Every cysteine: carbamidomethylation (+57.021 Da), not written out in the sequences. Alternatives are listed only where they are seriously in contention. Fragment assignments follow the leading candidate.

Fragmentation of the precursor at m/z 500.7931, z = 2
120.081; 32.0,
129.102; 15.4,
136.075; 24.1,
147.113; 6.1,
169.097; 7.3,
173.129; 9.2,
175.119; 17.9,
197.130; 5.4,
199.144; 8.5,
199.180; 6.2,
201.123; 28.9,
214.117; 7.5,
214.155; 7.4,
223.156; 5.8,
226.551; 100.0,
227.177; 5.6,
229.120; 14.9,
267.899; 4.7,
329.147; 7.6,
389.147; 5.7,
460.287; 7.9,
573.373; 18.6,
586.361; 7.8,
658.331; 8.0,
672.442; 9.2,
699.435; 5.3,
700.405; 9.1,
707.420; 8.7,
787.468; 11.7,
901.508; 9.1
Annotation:
175.119	y1
214.117	b2
329.147	b3
460.287	y4
573.373	y5
672.442	y6
787.468	y7
901.508	y8
Best candidate: VNDVLTLAR
Assignment confidence: 0.99
Molecular formula: C43H77N13O14
Mass error: +0.4 ppm
Matched intensity: 22%
Cleavages seen: 6 of 8
Precursor neutral mass: 999.572 Da

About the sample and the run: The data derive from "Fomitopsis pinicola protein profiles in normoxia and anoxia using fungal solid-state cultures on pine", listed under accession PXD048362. This sample is of Fomitopsis pinicola origin. Cleaved with trypsin. Instrument = Orbitrap Exploris 480.